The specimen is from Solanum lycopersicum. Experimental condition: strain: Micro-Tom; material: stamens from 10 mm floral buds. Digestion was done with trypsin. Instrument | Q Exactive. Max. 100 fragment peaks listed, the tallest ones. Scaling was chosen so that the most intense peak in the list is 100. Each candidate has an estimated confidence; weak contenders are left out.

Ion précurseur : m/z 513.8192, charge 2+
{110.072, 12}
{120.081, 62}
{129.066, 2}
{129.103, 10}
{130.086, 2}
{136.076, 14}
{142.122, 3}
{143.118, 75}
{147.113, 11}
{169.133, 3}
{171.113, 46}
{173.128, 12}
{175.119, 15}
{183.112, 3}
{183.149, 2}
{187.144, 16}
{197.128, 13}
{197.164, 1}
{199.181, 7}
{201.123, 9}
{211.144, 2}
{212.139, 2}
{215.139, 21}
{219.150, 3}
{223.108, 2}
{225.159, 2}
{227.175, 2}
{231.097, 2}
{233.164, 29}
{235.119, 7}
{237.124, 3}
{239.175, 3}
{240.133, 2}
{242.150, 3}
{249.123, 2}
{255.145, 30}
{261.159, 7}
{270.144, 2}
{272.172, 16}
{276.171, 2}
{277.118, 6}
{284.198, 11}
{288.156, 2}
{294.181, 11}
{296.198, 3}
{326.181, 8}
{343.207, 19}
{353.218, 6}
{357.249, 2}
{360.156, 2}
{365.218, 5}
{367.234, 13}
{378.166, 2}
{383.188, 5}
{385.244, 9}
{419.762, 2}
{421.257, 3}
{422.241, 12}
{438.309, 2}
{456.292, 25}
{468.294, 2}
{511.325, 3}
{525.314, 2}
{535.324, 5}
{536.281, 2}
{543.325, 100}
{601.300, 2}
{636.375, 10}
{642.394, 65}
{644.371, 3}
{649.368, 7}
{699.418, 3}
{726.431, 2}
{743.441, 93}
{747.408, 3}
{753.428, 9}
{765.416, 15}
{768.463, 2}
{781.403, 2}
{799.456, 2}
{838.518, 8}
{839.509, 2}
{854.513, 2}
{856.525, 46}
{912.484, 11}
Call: GILTVSLAPR, 0.99
Modified residues: none; Molecular formula: C46H83N13O13; Calculated monoisotopic mass: 1025.6233 Da; Mass error: +0.5 ppm; Bond coverage: 8 of 9; Neutral mass: 1025.624 Da; Stretches of unproven order: G1-I2
Peak assignments:
y1: 175.119
y2: 272.172
y3: 343.207
y4: 456.292
y5: 543.325
y6: 642.394
y7: 743.441
y8: 856.525
b2: 171.113
b3: 284.198
b4: 385.244
y2-NH3: 255.145
y3-NH3: 326.181
y5-H2O: 525.314
y8-H2O: 838.518
y8-H2O++: 419.762
b4-H2O: 367.234
a2: 143.118
a4: 357.249
int(TV-CO): 173.128
int(TV-H2O): 183.112
int(LT-CO): 187.144
int(LT-H2O): 197.128
int(IL-CO): 199.181
int(TV): 201.123
int(LT): 215.139
int(IL): 227.175
int(TVS-H2O): 270.144
int(TVS): 288.156